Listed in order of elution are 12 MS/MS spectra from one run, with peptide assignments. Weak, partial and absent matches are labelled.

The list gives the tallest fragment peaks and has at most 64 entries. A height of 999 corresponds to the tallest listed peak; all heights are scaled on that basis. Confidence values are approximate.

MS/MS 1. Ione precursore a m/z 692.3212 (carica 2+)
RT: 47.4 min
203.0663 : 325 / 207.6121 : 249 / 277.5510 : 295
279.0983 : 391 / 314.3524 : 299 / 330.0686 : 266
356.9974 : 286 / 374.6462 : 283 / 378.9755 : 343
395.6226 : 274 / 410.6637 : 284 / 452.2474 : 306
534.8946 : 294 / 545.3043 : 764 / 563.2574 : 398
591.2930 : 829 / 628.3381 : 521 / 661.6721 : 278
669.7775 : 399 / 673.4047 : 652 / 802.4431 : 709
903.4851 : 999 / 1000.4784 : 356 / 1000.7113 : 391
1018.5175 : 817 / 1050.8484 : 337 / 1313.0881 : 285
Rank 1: SDYDTEKLQER (prob. 99%)
Modified residues: none
Elemental formula: C57H90N16O24
Theoretical neutral mass: 1382.6314 Da
Species: Chlorobaculum tepidum
Annotation:
- 203.0663: b(2)
- 279.0983: DY internal
- 452.2474: y(7)^2+
- 545.3043: y(4)
- 591.2930: y(9)^2+
- 673.4047: y(5)
- 802.4431: y(6)
- 903.4851: y(7)
- 1018.5175: y(8)

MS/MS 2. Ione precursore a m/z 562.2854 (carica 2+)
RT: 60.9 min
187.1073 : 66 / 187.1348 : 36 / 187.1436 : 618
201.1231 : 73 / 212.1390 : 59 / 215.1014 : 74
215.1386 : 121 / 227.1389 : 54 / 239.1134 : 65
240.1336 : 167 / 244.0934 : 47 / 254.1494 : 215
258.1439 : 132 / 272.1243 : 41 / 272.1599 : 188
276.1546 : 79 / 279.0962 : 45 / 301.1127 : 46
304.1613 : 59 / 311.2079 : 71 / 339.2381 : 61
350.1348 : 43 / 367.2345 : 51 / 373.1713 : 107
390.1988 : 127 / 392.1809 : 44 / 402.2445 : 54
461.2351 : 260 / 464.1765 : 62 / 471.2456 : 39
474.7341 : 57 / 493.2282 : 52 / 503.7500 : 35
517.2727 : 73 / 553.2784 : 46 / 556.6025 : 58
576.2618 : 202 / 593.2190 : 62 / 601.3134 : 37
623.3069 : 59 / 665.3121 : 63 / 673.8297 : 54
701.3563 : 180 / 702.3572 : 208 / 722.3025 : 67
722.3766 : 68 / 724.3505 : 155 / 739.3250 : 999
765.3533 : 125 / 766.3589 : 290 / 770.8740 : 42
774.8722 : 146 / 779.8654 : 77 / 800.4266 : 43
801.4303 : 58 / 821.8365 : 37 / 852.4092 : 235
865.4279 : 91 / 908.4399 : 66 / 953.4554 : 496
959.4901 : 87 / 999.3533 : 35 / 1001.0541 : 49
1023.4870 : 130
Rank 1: AVTIYDANEK (prob. 99%)
Modified residues: none
Elemental formula: C49H78N12O18
Theoretical neutral mass: 1122.5557 Da
Annotation:
- 187.1436: TI-CO internal
- 201.1231: VT internal
- 215.1386: TI internal
- 244.0934: NE internal
- 254.1494: b(3)-H2O
- 258.1439: y(2)-H2O
- 272.1599: b(3)
- 276.1546: y(2)
- 279.0962: YD internal
- 301.1127: DAN internal
- 350.1348: YDA internal
- 367.2345: b(4)-H2O
- 373.1713: y(3)-NH3
- 390.1988: y(3)
- 392.1809: IYD internal
- 461.2351: y(4)
- 464.1765: YDAN internal
- 493.2282: TIYD internal
- 553.2784: parent-H2O^2+
- 576.2618: y(5)
- 722.3025: y(6)-NH3
- 739.3250: y(6)
- 852.4092: y(7)
- 953.4554: y(8)

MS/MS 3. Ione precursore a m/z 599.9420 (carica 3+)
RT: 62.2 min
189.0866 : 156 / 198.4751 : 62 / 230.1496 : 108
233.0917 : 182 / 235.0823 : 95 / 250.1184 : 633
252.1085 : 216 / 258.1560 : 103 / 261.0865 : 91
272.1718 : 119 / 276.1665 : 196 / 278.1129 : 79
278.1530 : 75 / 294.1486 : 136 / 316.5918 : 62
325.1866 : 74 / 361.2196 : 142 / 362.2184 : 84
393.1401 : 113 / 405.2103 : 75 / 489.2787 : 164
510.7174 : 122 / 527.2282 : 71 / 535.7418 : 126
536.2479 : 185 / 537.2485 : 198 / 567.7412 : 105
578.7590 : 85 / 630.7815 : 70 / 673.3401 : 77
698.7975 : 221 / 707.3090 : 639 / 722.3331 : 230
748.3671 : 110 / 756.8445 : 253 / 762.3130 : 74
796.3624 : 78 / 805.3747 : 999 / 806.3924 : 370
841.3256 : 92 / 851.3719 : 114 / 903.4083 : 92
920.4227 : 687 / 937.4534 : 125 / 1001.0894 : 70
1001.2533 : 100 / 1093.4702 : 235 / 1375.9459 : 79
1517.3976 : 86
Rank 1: TSPVQESPVESTEETR with a sodium ion in place of a proton (+21.982 Da) (unlocalised) (prob. 40%)
Annotation:
- 189.0866: b(2)
- 258.1560: y(2)-H2O
- 276.1665: y(2)
- 325.1866: PVQ internal
- 405.2103: y(3)
- 537.2485: y(14)^3+
- 698.7975: y(12)-NH3^2+
- 707.3090: y(12)^2+
- 722.3331: y(6)
- 756.8445: y(13)^2+
- 796.3624: y(14)-H2O^2+
- 805.3747: y(14)^2+
- 851.3719: y(7)

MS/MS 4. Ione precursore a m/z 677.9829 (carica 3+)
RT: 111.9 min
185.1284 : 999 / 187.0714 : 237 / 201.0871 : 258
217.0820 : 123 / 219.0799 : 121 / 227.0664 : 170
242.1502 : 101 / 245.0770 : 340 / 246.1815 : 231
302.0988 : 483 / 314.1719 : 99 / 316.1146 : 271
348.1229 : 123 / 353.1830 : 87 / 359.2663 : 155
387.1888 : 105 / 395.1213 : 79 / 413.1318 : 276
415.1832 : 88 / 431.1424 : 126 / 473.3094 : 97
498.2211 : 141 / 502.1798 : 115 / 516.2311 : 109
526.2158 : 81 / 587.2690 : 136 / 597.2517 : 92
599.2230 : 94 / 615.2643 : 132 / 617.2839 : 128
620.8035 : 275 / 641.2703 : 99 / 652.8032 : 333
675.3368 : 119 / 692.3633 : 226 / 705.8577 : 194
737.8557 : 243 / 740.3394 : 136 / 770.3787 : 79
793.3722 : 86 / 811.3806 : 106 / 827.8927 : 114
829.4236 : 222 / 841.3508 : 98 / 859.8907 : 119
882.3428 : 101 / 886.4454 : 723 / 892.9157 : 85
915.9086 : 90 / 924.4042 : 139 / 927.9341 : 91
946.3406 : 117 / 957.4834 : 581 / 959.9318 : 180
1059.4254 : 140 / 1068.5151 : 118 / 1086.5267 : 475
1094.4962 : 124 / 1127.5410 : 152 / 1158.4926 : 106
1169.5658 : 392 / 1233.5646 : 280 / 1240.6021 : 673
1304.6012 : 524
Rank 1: IAEDEGIAM(+15.99)EAGHW(+31.99)DLVK (prob. 90%)
Modified residues: oxidation on M9 and dioxidation on W14
Elemental formula: C87H134N22O32S
Theoretical neutral mass: 2030.9255 Da
Species: Chlorobaculum tepidum
Annotation:
- 185.1284: b(2)
- 187.0714: EG internal
- 201.0871: AE internal
- 217.0820: ED-CO internal
- 219.0799: AM(+15.99) internal
- 227.0664: ED-H2O internal
- 242.1502: GIA internal
- 245.0770: ED internal
- 246.1815: y(2)
- 302.0988: DEG internal
- 314.1719: b(3)
- 316.1146: AED internal
- 348.1229: AM(+15.99)E internal
- 359.2663: y(3)
- 415.1832: DEGI internal
- 431.1424: EDEG internal
- 587.2690: a(6)
- 597.2517: b(6)-H2O
- 615.2643: b(6)
- 617.2839: y(10)^2+
- 620.8035: y(11)-CH4SO^2+
- 652.8032: y(11)^2+
- 675.3368: y(5)-NH3
- 692.3633: y(5)
- 705.8577: y(13)-CH4SO^2+
- 737.8557: y(13)^2+
- 793.3722: y(14)-H2O^2+
- 827.8927: y(15)-CH4SO^2+
- 829.4236: y(6)
- 859.8907: y(15)^2+
- 886.4454: y(7)
- 924.4042: y(16)^2+
- 927.9341: y(17)-CH4SO^2+
- 957.4834: y(8)
- 959.9318: y(17)^2+
- 1068.5151: y(9)-H2O
- 1086.5267: y(9)
- 1169.5658: y(10)-CH4SO
- 1233.5646: y(10)
- 1240.6021: y(11)-CH4SO
- 1304.6012: y(11)

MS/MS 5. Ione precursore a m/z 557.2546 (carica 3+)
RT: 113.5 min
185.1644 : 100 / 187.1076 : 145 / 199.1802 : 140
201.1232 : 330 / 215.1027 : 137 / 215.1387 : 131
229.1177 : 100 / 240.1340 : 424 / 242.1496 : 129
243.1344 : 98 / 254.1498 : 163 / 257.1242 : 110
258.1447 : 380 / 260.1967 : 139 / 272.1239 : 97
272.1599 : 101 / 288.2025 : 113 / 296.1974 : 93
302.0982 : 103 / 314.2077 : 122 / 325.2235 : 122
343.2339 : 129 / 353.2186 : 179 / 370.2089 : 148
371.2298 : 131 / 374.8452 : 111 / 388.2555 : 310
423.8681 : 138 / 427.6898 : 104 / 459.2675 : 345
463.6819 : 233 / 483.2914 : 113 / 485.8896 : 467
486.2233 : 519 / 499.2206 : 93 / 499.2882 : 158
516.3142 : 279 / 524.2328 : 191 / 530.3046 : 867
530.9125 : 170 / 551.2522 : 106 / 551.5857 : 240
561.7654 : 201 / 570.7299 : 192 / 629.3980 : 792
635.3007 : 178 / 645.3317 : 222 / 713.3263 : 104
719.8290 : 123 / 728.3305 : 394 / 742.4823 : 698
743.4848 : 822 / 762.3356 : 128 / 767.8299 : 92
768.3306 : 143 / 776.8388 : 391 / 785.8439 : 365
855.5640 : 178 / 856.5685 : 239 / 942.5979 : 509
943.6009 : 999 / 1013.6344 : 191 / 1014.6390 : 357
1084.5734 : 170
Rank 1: VDGEFPGVSVDAGGGLR with a calcium ion in place of two protons (+37.947 Da); the site is not settled (prob. 90%)
Species: Chlorobaculum tepidum
Annotation:
- 187.1076: a(2)
- 215.1027: b(2)
- 254.1498: PGV internal
- 272.1239: b(3)
- 288.2025: y(2)
- 459.2675: y(5)
- 485.8896: y(15)^3+
- 486.2233: y(15)^3+ 13C
- 524.2328: y(16)^3+
- 530.3046: y(6)
- 551.2522: parent-H2O^3+
- 645.3317: y(7)
- 728.3305: y(15)^2+
- 776.8388: y(16)-H2O^2+
- 785.8439: y(16)^2+
- 1084.5734: y(12)

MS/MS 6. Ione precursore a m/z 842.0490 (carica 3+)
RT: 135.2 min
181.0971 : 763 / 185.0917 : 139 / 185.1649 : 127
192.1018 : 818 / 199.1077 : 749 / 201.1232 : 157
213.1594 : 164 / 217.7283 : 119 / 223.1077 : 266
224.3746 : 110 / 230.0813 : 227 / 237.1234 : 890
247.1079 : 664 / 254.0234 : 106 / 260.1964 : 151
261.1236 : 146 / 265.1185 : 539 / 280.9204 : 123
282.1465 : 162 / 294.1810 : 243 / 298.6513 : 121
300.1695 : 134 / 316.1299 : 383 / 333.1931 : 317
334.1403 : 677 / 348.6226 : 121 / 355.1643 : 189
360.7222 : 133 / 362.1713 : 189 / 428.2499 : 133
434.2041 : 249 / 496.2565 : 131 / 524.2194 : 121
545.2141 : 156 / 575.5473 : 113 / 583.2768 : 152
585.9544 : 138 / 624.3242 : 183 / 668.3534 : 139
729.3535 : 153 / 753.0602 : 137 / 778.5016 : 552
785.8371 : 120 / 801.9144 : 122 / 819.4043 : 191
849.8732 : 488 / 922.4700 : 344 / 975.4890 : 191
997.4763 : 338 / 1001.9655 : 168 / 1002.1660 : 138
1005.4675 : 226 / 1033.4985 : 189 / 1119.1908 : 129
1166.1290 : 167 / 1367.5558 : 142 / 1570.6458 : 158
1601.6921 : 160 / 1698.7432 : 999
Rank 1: YTSYPTIPSWSEDGVTQEQWK and a sodium ion in place of a proton (+21.982 Da), position not fixed by the fragments (prob. 40%)
Annotation:
- 237.1234: a(2)
- 247.1079: b(2)-H2O
- 265.1185: b(2)
- 333.1931: y(2)
- 334.1403: b(3)-H2O
- 362.1713: YPT internal
- 819.4043: y(6)
- 849.8732: y(14)^2+
- 975.4890: y(8)
- 1005.4675: y(17)^2+
- 1601.6921: y(13)
- 1698.7432: y(14)

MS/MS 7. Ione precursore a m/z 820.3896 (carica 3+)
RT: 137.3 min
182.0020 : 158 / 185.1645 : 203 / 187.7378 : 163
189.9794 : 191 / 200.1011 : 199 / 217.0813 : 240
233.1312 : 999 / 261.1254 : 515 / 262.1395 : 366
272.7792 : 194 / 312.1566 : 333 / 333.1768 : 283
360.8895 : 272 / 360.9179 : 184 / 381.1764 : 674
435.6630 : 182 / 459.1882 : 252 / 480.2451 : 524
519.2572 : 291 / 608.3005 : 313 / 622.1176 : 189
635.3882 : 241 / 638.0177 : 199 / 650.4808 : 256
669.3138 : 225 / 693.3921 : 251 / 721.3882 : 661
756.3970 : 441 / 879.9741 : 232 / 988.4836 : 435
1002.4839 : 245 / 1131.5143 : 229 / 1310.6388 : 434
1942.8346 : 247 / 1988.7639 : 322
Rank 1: M(+15.99)LDTLTEAWAANHNGANLWADK via the M+1 peak (prob. 90%)
Modified residues: oxidation on M1
Elemental formula: C107H160N30O35S
Theoretical neutral mass: 2457.1383 Da
Species: Chlorobaculum tepidum
Annotation:
- 233.1312: a(2)
- 261.1254: b(2)
- 262.1395: y(2)
- 312.1566: b(3)-CH4SO
- 333.1768: y(3)
- 459.1882: b(4)-H2O
- 519.2572: y(4)
- 988.4836: y(9)

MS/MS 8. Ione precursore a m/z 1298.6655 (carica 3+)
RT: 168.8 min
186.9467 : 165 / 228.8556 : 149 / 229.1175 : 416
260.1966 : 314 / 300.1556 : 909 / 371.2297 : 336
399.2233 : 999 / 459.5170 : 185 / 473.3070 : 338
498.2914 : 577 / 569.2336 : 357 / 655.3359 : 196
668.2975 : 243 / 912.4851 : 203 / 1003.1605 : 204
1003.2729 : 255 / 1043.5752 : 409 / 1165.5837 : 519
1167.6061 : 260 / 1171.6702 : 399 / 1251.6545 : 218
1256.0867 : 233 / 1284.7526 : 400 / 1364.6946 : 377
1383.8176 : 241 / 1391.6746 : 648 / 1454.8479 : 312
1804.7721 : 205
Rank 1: VEAVVVSTQHDPEPAGMSEAEFQAVIKNDVIENVIK via the M+1 peak (prob. 90%)
Modified residues: none
Elemental formula: C170H274N44O58S
Theoretical neutral mass: 3891.9564 Da
Species: Chlorobaculum tepidum
Annotation:
- 229.1175: b(2)
- 260.1966: y(2)
- 300.1556: b(3)
- 371.2297: a(4)
- 399.2233: b(4)
- 473.3070: y(4)
- 498.2914: b(5)
- 1043.5752: y(9)
- 1165.5837: b(11)
- 1167.6061: y(21)^2+
- 1171.6702: y(10)
- 1251.6545: y(23)^2+
- 1284.7526: y(11)
- 1364.6946: y(25)^2+
- 1383.8176: y(12)
- 1391.6746: b(13)
- 1454.8479: y(13)

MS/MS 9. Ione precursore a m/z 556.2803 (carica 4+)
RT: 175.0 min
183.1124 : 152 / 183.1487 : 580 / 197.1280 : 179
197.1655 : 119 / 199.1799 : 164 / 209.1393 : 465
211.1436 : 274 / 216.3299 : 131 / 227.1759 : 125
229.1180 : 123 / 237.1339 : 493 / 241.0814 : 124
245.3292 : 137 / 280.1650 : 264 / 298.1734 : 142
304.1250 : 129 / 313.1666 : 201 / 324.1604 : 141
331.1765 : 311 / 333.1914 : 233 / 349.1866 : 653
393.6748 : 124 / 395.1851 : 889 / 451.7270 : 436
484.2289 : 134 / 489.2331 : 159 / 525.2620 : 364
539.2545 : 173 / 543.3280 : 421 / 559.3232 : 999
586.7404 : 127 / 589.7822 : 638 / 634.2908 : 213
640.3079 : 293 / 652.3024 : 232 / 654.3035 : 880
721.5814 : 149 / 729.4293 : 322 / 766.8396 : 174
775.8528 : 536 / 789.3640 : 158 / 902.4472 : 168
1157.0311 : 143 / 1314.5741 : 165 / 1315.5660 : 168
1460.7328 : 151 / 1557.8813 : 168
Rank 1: HVDNSVHLFEEWGLPIW(+15.99)K (prob. 75%)
Annotation:
- 183.1487: LP-CO internal
- 209.1393: a(2)
- 211.1436: LP internal
- 237.1339: b(2)
- 280.1650: y(4)^2+
- 331.1765: y(2)-H2O
- 349.1866: y(2)
- 395.1851: b(7)^2+
- 451.7270: b(8)^2+
- 525.2620: b(9)^2+
- 559.3232: y(4)
- 589.7822: b(10)^2+
- 634.2908: b(6)-H2O
- 652.3024: b(6)
- 654.3035: b(11)^2+
- 729.4293: y(6)
- 775.8528: b(13)^2+
- 789.3640: b(7)
- 902.4472: b(8)

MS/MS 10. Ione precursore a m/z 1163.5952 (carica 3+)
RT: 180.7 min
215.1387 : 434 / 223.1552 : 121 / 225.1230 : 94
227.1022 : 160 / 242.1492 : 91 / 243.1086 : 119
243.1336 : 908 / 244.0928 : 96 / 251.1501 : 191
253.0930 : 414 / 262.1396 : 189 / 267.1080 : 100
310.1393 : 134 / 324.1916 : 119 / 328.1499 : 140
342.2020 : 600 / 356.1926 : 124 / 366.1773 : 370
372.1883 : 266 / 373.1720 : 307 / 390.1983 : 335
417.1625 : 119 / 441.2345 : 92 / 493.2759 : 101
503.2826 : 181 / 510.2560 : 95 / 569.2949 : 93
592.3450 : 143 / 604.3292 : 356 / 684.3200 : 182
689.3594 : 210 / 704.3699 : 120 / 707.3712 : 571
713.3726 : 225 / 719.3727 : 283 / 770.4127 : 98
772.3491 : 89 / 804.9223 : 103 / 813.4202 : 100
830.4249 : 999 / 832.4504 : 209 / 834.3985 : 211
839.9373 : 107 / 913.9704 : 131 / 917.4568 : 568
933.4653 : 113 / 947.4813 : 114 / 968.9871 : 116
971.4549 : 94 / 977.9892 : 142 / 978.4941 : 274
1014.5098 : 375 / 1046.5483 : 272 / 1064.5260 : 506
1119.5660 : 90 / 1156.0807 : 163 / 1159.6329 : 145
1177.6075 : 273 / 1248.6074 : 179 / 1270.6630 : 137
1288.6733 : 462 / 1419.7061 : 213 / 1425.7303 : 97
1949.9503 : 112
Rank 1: ELVIHDPEILEHISAEEINQLFSPETIQDK via the M+2 peak (prob. 98%)
Modified residues: none
Elemental formula: C155H244N38O53
Theoretical neutral mass: 3485.7566 Da
Species: Chlorobaculum tepidum
Annotation:
- 215.1387: a(2)
- 223.1552: IH-CO internal
- 225.1230: b(2)-H2O
- 227.1022: PE internal
- 242.1492: QL internal
- 243.1086: NQ internal
- 243.1336: b(2)
- 244.0928: QD internal
- 251.1501: IH internal
- 253.0930: HD internal
- 262.1396: y(2)
- 267.1080: EH internal
- 310.1393: PET-H2O internal
- 324.1916: b(3)-H2O
- 328.1499: PET internal
- 342.2020: b(3)
- 356.1926: INQ internal
- 366.1773: IHD internal
- 372.1883: y(3)-H2O
- 373.1720: y(3)-NH3
- 390.1983: y(3)
- 417.1625: SAEE internal
- 441.2345: PETI internal
- 493.2759: ILEH internal
- 503.2826: y(4)
- 569.2949: PETIQ internal
- 592.3450: b(5)
- 604.3292: y(5)
- 684.3200: PETIQD internal
- 689.3594: b(6)-H2O
- 704.3699: b(12)-H2O^2+
- 707.3712: b(6)
- 713.3726: b(12)^2+
- 719.3727: PEILEH internal
- 830.4249: y(7)
- 839.9373: b(15)-H2O^2+
- 917.4568: y(8)
- 933.4653: b(8)
- 968.9871: b(17)-H2O^2+
- 977.9892: b(17)^2+
- 978.4941: b(17)^2+ 13C
- 1046.5483: b(9)
- 1064.5260: y(9)
- 1159.6329: b(10)
- 1177.6075: y(10)
- 1270.6630: b(11)-H2O
- 1288.6733: b(11)
- 1419.7061: y(12)
- 1425.7303: b(12)

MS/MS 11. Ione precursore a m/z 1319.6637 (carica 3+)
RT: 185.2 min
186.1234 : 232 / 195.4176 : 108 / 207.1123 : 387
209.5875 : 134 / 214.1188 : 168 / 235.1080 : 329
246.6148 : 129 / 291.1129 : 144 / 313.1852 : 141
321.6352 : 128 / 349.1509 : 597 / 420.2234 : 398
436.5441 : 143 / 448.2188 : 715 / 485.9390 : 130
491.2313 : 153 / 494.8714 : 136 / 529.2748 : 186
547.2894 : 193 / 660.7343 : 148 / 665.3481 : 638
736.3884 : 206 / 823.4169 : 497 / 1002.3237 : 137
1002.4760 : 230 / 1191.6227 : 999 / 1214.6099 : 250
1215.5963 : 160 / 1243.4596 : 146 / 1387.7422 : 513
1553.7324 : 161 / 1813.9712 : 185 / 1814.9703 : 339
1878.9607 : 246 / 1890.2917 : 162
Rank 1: SFNVVIADGMVMAQSIASGAQPFVM(+15.99)PVPTAVSAPQQHR via the M+2 peak (prob. 25%); or SFNVVIADGMVM(+15.99)AQSIASGAQPFVMPVPTAVSAPQQHR via the M+2 peak (prob. 20%); or SFNVVIADGM(+15.99)VMAQSIASGAQPFVMPVPTAVSAPQQHR via the M+2 peak (prob. 15%)
Annotation for the first candidate:
- 186.1234: NV-CO internal
- 207.1123: a(2)
- 214.1188: NV internal
- 235.1080: b(2)
- 313.1852: NVV internal
- 349.1509: b(3)
- 420.2234: a(4)
- 448.2188: b(4)
- 491.2313: PFVM(+15.99) internal
- 529.2748: b(5)-H2O
- 547.2894: b(5)
- 665.3481: y(5)
- 736.3884: y(6)
- 823.4169: y(7)
- 1191.6227: y(11)
- 1387.7422: y(13)
- 1813.9712: y(17)-CH4SO
- 1814.9703: y(17)-CH4SO 13C

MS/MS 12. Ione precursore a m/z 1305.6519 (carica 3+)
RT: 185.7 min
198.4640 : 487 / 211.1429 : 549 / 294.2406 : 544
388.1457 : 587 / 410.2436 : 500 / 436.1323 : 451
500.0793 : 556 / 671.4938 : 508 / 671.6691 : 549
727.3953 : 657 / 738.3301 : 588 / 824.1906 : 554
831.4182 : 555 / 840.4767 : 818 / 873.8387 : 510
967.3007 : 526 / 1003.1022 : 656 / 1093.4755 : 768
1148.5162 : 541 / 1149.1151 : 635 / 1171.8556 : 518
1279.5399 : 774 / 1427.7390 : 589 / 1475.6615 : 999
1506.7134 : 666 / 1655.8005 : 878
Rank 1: LASGAIEVVVSSIQIESNADPLPFPVADDM(+15.99)PTSEELR via the M+2 peak (prob. 50%); or LASGAIEVVVSSIQIESN(+0.98)ADPLPFPVADDM(+15.99)PTSEELR via the M+1 peak (prob. 10%)
Annotation for the first candidate:
- 388.1457: SNAD internal
- 738.3301: y(13)^2+
- 831.4182: y(7)
- 840.4767: b(9)
- 1093.4755: y(9)
- 1279.5399: y(11)
- 1475.6615: y(13)

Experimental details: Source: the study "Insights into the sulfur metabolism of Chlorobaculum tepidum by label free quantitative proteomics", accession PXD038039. The sample under study is from Chlorobaculum tepidum TLS. Sample conditions: material: whole cell lysate; time: 20 hours post incubation. Digested with trypsin. These are HCD spectra.